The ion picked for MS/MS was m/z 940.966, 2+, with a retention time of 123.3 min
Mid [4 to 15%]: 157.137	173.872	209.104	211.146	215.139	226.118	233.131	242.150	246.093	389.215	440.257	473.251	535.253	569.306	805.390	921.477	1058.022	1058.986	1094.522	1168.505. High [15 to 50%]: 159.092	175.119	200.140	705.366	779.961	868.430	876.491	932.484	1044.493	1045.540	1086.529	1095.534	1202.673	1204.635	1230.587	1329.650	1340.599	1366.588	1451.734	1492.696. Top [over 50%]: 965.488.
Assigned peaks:
m/z 175.12: y1 +R
m/z 1044.49: y8
m/z 1230.59: y10 +SV
m/z 1329.65: y11 +V
m/z 1492.70: y12 +Y
m/z 389.22: b3 +QFI
m/z 868.43: y14-NH3 2+
m/z 535.25: b4-NH3
Peptide call: QFIYVSVMEYFPTTR
Reliability: 90%
Other possibilities: none close
Modified residues: none
Calculated mass: 1879.9179 Da
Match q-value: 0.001
Protein match: 5'-3' exonuclease PLD4 (Pld4, Q8BG07)
Residues whose order the peaks leave open: Q1-I3, S6-V7, M8-T14

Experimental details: Derived from Mus musculus. Proteins were cut into peptides with trypsin. Measured on Orbitrap Exploris 480 (HCD).